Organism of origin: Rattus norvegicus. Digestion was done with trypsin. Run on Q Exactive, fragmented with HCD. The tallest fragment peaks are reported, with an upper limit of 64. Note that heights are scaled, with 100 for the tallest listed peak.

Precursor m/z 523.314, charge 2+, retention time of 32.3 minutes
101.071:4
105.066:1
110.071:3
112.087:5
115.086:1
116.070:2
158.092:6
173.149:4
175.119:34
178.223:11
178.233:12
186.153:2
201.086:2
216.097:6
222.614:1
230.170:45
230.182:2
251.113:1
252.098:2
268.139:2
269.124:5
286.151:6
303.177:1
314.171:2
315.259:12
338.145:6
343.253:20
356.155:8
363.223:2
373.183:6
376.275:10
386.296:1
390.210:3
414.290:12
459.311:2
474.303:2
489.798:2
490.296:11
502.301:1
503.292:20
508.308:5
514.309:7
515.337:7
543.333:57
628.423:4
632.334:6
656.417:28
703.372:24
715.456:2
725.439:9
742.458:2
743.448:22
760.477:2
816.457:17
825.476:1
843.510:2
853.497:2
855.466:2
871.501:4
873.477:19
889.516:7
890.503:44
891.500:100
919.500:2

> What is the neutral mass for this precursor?
With 1.00728 as the proton mass, (m/z − 1.00728) × 2 = 1044.613 Da.

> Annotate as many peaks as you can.
543.333 b3, 230.170 cleaved tag, 175.119 y1, 656.417 b4, 703.372 y6, 743.448 b5, 503.292 y4, 343.253 b1, 315.259 a1, 414.290 b2, 725.439 b5-H2O, 515.337 a3, 514.309 precursor-H2O^2, 158.092 y1-NH3, 216.097 int. SQ, 286.151 y2-NH3, 373.183 y3-NH3, 632.334 y5, 112.087 immonium R-NH3, 628.423 a4, 101.071 immonium Q, 871.501 b6, 390.210 y3, 853.497 b6-H2O, 715.456 a5, 843.510 a6, 201.086 int. AE, 314.171 int. AEL, 303.177 y2, 386.296 a2

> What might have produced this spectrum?
(+229.16)-LAELSQR (0.98)

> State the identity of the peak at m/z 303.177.
The peak at m/z 303.177 is the ion y2, which here means the last 2 residues (QR), charge 1+.

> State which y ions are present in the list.
y1, y2, y3, y4, y5 and y6.